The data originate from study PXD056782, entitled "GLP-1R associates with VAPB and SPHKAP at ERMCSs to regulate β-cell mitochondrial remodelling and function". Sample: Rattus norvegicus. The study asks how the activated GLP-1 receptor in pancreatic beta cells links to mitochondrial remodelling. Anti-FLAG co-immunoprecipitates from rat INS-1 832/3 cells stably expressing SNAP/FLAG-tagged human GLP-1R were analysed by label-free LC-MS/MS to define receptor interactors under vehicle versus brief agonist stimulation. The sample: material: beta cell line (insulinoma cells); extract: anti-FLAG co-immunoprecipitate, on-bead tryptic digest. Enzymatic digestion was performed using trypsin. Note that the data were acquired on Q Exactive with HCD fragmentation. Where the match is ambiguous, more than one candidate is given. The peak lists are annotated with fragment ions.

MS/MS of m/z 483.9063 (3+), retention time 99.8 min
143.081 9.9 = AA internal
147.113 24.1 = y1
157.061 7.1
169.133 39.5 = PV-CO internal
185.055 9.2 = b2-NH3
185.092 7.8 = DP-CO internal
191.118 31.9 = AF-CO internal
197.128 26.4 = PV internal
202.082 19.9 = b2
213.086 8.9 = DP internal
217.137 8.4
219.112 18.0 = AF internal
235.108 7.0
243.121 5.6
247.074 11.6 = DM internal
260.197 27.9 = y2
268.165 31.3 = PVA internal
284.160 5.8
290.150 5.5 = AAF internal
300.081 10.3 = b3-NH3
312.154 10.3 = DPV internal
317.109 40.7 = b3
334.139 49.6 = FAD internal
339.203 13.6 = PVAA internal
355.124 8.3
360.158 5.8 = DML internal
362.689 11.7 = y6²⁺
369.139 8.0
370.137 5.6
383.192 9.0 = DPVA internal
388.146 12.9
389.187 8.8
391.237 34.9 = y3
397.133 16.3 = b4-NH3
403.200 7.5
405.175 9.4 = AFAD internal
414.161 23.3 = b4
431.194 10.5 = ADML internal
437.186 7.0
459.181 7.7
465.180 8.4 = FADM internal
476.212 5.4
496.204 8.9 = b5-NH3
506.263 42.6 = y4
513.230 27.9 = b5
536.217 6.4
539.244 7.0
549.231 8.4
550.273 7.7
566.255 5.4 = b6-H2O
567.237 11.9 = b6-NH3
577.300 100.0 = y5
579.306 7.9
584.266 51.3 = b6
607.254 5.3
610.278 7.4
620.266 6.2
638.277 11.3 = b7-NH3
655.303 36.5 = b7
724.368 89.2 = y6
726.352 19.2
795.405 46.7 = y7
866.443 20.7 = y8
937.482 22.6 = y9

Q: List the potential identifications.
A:
1. SNDPVAAAFADMLK (99%)

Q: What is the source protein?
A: Tropomodulin 3 (Tmod3, F7F0R0), residues 239 to 252.